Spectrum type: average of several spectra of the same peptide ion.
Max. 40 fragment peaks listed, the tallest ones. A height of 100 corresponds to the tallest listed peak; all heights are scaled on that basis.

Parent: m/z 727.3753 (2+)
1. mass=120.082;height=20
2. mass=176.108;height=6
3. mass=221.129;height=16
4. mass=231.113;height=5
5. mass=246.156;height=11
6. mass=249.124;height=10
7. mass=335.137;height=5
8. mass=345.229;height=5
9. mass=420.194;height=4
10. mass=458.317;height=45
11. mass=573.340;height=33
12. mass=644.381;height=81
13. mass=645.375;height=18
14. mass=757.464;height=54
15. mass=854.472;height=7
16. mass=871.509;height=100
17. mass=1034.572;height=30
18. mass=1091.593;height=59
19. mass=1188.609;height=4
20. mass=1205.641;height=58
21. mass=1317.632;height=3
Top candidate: FTNGYNLADLVAR (confident, 99%)
Formula: C65H100N18O20
Matched intensity: 98%
Backbone bonds with an ion: 10 of 12
Residues whose order the peaks leave open: F1-T2, A12-R13
Annotated peaks:
mz,ion
120.082,F immonium
221.129,a2
231.113,b2-H2O
246.156,y2
249.124,b2
335.137,internal NGY
345.229,y3
420.194,b4
458.317,y4
573.340,y5
644.381,y6
645.375,y6 13C
757.464,y7
854.472,y8-NH3
871.509,y8
1034.572,y9
1091.593,y10
1188.609,y11-NH3
1205.641,y11

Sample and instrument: Organism: Zea mays. Fragmentation | CID.